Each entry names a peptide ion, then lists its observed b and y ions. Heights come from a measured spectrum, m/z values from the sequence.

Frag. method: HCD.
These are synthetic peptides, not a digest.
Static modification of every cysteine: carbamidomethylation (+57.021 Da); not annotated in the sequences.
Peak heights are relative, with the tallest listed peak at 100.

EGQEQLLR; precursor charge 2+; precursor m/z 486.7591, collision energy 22
175.119;57 "y1", 187.071;3 "b2", 288.203;100 "y2", 315.130;10 "b3", 393.727;20 "y6++", 401.287;95 "y3", 422.238;7 "y7++", 444.173;4 "b4", 529.346;65 "y4", 572.231;1 "b5",
658.388;65 "y5", 685.315;3 "b6", 786.447;7 "y6", 798.399;4 "b7", 843.468;5 "y7"

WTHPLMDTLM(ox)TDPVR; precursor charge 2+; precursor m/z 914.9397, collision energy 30
175.119;11 "y1", 288.134;2 "b2", 371.240;89 "y3", 425.193;100 "b3", 486.267;4 "y4", 635.330;7 "b5", 702.847;24 "y12++", 766.370;3 "b6", 771.376;52 "y13++", 821.900;6 "y14++",
847.434;3 "y7", 881.397;7 "b7", 948.482;13 "y8", 1063.509;15 "y9", 1194.549;13 "y10", 1307.633;11 "y11", 1404.686;98 "y12", 1458.639;8 "b12"

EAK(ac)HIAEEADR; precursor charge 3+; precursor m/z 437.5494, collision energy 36
175.119;61 "y1", 181.095;2 "y3++", 201.087;10 "b2", 290.146;15 "y2", 361.183;43 "y3", 371.193;3 "b3", 470.728;3 "y8++", 490.226;100 "y4", 508.251;5 "b4", 619.268;38 "y5",
690.305;39 "y6", 803.389;18 "y7"

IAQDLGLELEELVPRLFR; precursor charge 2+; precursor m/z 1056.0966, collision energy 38
175.119;81 "y1", 185.128;25 "b2", 313.187;19 "b3", 322.187;15 "y2", 428.214;51 "b4", 435.271;19 "y3", 541.298;5 "b5", 579.835;7 "y9++", 598.320;17 "b6", 636.377;29 "y10++",
688.425;36 "y5", 700.898;10 "y11++", 711.404;5 "b7", 757.440;8 "y12++", 785.951;15 "y13++", 787.494;10 "y6", 842.493;100 "y14++", 900.007;7 "y15++", 900.578;20 "y7", 964.036;7 "y16++",
999.555;14 "y17++", 1029.620;14 "y8", 1158.663;10 "y9", 1271.747;14 "y10", 1400.790;10 "y11", 1513.874;3 "y12", 1570.895;10 "y13", 1799.006;3 "y15"

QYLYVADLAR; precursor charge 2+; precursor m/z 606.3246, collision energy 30
175.119;9 "y1", 246.156;3 "y2", 292.129;30 "b2", 359.240;24 "y3", 404.222;2 "y7++", 405.213;25 "b3", 474.267;17 "y4", 545.304;88 "y5", 568.277;3 "b4", 644.373;93 "y6",
807.436;100 "y7", 920.520;84 "y8", 1083.583;8 "y9"

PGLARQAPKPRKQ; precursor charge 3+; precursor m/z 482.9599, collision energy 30
147.076;5 "y1", 155.081;11 "b2", 264.666;3 "y4++", 268.166;3 "b3", 312.185;4 "b6++", 347.703;19 "b7++", 377.240;12 "y6++", 396.230;6 "b8++", 460.277;18 "b9++", 528.325;50 "y4",
554.839;2 "y9++", 590.357;12 "y10++", 623.362;3 "b6", 646.899;19 "y11++", 650.902;7 "b12++", 656.420;4 "y5", 675.410;100 "y12++", 694.399;19 "b7", 753.473;17 "y6"

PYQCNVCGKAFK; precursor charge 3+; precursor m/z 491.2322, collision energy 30
147.113;25 "y1", 261.123;21 "b2", 275.671;4 "y5++", 294.181;17 "y2", 355.686;14 "y6++", 365.218;24 "y3", 389.182;36 "b3", 405.221;8 "y7++", 462.242;3 "y8++", 493.313;5 "y4",
542.257;19 "y9++", 549.213;18 "b4", 550.335;49 "y5", 589.758;7 "b10++", 606.287;19 "y10++", 663.255;38 "b5", 687.818;41 "y11++", 710.365;100 "y6", 762.324;14 "b6", 809.434;15 "y7",
923.477;10 "y8", 1083.507;17 "y9"

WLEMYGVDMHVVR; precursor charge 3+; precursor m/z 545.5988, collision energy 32
175.119;35 "y1", 255.661;21 "y4++", 274.187;32 "y2", 300.171;34 "b2", 321.181;31 "y5++", 373.256;50 "y3", 378.695;16 "y6++", 428.229;11 "y7++", 429.213;14 "b3", 456.740;44 "y8++",
510.315;54 "y4", 538.271;64 "y9++", 560.254;2 "b4", 603.792;22 "y10++", 641.355;51 "y5", 668.313;10 "y11++", 724.855;4 "y12++", 756.382;91 "y6", 855.451;23 "y7", 912.472;100 "y8",
1075.535;67 "y9", 1206.576;11 "y10"

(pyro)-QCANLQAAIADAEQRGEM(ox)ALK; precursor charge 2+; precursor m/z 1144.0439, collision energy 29
147.113;17 "y1", 260.197;12 "y2", 272.070;15 "b2", 331.234;10 "y3", 343.107;11 "b3", 457.150;53 "b4", 478.269;9 "y4", 570.234;100 "b5", 664.333;6 "y6", 698.293;26 "b6",
769.330;71 "b7", 840.367;30 "b8", 859.431;8 "y16++", 948.493;8 "y8", 953.451;15 "b9", 1148.573;28 "y10", 1263.600;17 "y11", 1334.637;28 "y12", 1447.721;15 "y13", 1518.758;14 "y14",
1717.854;8 "y16"

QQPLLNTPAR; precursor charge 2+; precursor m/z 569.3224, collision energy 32
175.119;3 "y1", 257.124;12 "b2", 343.209;6 "y3", 441.264;22 "y8++", 444.257;6 "y4", 558.299;21 "y5", 671.383;23 "y6", 784.468;8 "y7", 881.520;100 "y8"

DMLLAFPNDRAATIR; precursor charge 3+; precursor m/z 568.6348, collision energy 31
175.119;5 "y1", 247.075;38 "b2", 344.217;8 "y6++", 360.159;19 "b3", 473.243;3 "b4", 507.278;18 "y9++", 544.280;1 "b5", 580.812;32 "y10++", 616.331;100 "y11++", 672.873;83 "y12++",
687.426;1 "y6", 729.415;38 "y13++"